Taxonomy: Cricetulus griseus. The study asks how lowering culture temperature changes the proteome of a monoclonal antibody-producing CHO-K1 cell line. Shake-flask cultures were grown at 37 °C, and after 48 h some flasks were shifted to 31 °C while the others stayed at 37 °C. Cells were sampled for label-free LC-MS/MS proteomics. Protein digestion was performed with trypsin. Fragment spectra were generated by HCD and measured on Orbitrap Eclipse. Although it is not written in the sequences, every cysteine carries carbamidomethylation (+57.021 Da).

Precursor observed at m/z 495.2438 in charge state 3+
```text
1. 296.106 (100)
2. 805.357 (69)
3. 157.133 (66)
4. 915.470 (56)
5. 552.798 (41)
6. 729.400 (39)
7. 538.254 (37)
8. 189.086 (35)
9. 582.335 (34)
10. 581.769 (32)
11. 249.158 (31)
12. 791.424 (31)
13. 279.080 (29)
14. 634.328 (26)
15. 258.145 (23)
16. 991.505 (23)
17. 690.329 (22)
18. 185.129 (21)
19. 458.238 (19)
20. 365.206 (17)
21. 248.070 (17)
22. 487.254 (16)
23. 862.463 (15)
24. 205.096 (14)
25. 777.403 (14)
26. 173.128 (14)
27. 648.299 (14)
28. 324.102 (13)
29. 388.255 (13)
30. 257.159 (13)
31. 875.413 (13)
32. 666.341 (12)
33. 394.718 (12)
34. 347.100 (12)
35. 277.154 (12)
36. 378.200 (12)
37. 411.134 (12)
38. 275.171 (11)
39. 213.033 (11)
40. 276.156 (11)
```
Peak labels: 378.200 = y4, 862.463 = y8, 991.505 = y9, 552.798 = y10 2+, 634.328 = y11 2+, 487.254 = y9-H2O 2+, 189.086 = a2
Likeliest peptide: DTYIENEKLSSGK
Assignment confidence: 90%
Error: -7.2 ppm
Cleavages seen: 5 of 12
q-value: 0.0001
Source protein: Dolichyl-diphosphooligosaccharide--protein glycosyltransferase subunit 1 (Rpn1, G3HID0)
Protein positions: 582-594
Stretches of unproven order: D1-T2, N6-L9, S10-K13
Likely interfering peptide: CYSCGEFGHIQK (3+), giving 275.171 = y2, 324.102 = b2, 388.255 = y3, 411.134 = b3, 582.335 = y5, 729.400 = y6, 915.470 = y8